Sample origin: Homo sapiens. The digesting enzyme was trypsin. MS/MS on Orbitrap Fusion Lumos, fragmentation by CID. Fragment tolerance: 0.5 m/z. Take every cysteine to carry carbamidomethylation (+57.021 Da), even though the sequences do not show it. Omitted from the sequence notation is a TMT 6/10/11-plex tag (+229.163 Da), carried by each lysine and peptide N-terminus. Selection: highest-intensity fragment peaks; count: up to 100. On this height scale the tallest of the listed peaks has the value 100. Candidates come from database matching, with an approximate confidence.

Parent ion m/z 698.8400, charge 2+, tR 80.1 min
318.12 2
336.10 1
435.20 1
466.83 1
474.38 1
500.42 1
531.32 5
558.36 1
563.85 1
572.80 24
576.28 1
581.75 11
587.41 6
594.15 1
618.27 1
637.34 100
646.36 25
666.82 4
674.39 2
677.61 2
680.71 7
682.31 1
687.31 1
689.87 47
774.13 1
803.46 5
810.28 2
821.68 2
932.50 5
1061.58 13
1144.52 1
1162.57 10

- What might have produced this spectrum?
  MLLSEEETES
Chance of being right: 99%

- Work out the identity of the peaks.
  336.10: y3
810.28: y7
587.41: b3
674.39: b4
803.46: b5
932.50: b6
1061.58: b7
1162.57: b8
1144.52: b8-H2O
646.36: a4
689.87: parent-H2O++

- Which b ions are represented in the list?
  b3, b4, b5, b6, b7 and b8.

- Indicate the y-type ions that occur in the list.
  y3 and y7.

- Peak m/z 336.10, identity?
  Identity of m/z 336.10: y3 - the last 3 residues (TES), charge 1+.